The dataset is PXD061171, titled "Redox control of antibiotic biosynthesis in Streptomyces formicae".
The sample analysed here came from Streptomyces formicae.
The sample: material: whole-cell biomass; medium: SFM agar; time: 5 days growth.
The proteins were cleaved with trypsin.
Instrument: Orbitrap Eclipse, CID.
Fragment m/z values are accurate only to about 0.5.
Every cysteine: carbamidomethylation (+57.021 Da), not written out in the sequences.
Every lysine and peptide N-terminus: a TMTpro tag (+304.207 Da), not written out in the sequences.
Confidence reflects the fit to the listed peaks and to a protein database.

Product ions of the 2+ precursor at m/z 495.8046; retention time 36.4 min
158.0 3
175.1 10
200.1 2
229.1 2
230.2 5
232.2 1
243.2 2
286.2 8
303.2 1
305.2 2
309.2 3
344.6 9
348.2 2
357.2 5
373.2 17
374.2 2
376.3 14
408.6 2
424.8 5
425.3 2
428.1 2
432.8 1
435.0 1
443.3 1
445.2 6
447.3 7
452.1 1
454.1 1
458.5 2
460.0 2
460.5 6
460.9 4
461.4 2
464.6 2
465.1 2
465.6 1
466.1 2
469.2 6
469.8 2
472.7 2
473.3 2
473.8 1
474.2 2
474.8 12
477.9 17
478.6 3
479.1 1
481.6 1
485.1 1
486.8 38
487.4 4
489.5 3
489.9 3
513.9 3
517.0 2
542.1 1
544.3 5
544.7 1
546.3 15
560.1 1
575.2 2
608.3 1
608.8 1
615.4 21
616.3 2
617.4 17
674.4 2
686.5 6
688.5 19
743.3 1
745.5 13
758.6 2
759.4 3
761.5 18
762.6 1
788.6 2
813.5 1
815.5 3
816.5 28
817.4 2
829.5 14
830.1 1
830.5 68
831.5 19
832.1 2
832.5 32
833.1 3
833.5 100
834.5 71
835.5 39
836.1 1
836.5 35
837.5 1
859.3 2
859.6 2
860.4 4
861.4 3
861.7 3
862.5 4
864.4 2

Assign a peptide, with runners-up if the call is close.
AAVAAGAR [99%]

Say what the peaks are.
y1 at 175.1; y5 at 445.2; y6 at 544.3; y7 at 615.4; b1 at 376.3; b2 at 447.3; b3 at 546.3; b4 at 617.4; b5 at 688.5; b6 at 745.5; b7 at 816.5; y1-NH3 at 158.0; y2-NH3 at 229.1; y3-NH3 at 286.2; y4-NH3 at 357.2; parent-H2O 2+ at 486.8; y7 iso1 at 616.3; b7 iso1 at 817.4